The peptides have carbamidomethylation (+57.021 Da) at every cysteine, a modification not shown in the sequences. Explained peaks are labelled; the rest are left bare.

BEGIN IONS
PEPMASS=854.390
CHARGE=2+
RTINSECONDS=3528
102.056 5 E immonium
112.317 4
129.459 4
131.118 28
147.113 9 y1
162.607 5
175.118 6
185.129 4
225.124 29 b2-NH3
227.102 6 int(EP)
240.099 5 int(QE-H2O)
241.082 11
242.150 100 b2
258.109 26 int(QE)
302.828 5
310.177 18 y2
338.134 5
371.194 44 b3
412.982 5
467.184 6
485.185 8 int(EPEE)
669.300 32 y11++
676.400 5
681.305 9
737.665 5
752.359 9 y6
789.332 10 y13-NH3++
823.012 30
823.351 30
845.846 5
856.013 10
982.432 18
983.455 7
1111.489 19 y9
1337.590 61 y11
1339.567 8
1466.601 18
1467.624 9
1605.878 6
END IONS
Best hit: IQEPEEETANQEYK - 0.99
Chemical formula: C72H110N18O30; Matched intensity: 61%; Backbone bonds with an ion: 6 of 13; Protein's organism: Homo sapiens; Precursor neutral mass: 1706.765 Da

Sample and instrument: Source species: Homo sapiens. Sample conditions: material: prostate tissue, FFPE radical prostatectomy; method: Super-SILAC spike-in standard, Q Exactive; extract: whole cell protein extract, FASP digest, SAX fractionation. Fragmentation used: HCD.